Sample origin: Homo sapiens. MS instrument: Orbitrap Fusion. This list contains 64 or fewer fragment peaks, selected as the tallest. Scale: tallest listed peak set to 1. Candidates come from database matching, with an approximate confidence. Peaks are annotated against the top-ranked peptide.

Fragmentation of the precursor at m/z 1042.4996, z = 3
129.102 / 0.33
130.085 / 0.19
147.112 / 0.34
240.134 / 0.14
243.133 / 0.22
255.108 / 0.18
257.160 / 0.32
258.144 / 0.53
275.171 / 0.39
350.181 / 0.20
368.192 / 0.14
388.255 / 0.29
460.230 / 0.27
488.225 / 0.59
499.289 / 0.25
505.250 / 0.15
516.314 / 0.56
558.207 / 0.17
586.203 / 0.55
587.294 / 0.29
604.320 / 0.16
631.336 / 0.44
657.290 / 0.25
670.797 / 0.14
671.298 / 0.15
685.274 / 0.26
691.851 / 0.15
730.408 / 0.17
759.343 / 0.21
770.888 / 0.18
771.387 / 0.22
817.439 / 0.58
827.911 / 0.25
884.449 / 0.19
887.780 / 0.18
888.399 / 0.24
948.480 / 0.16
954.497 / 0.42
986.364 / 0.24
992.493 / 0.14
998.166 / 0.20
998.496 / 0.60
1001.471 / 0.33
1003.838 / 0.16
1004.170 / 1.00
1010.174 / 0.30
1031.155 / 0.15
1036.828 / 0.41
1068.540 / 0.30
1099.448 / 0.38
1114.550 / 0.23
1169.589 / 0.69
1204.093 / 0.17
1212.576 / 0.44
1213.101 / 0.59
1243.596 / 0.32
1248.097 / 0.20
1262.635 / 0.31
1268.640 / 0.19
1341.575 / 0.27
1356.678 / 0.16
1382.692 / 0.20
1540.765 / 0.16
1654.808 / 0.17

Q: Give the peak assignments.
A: 129.102 -> y1-H2O, 130.085 -> y1-NH3, 147.112 -> y1, 243.133 -> EI internal, 255.108 -> b3-H3PO4, 257.160 -> y2-H2O, 258.144 -> y2-NH3, 275.171 -> y2, 368.192 -> b4-H3PO4, 388.255 -> y3, 499.289 -> y4-NH3, 505.250 -> b5-H3PO4, 516.314 -> y4, 586.203 -> b5-NH3, 604.320 -> b6-H3PO4, 631.336 -> y5, 670.797 -> b12-H2O++, 671.298 -> b12-H2O++ M+1, 685.274 -> b6-NH3, 691.851 -> y12++, 730.408 -> y6, 770.888 -> y14++, 771.387 -> y14++ M+1, 817.439 -> y7, 827.911 -> y15++, 884.449 -> y16++, 954.497 -> y8, 986.364 -> b9-NH3, 1036.828 -> precursor-NH3+++, 1068.540 -> y9, 1099.448 -> b10-NH3, 1169.589 -> y10, 1204.093 -> y22-NH3++, 1341.575 -> b12-NH3, 1382.692 -> y12, 1540.765 -> y14, 1654.808 -> y15

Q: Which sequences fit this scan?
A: QGS(ph)LHVGDEILEINGTNVTNHSVDQLQK
Assignment confidence: 0.99
Other possibilities: none close

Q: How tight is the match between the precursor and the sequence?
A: The calculated m/z is 1042.5015, so the error is -1.8 ppm.

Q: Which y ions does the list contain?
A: y1, y2, y3, y4, y5, y6, y7, y8, y9, y10, y12, y14, y15 and y16.

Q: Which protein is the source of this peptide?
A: 55 kDa erythrocyte membrane protein (MPP1, Q00013), residues 108 to 135.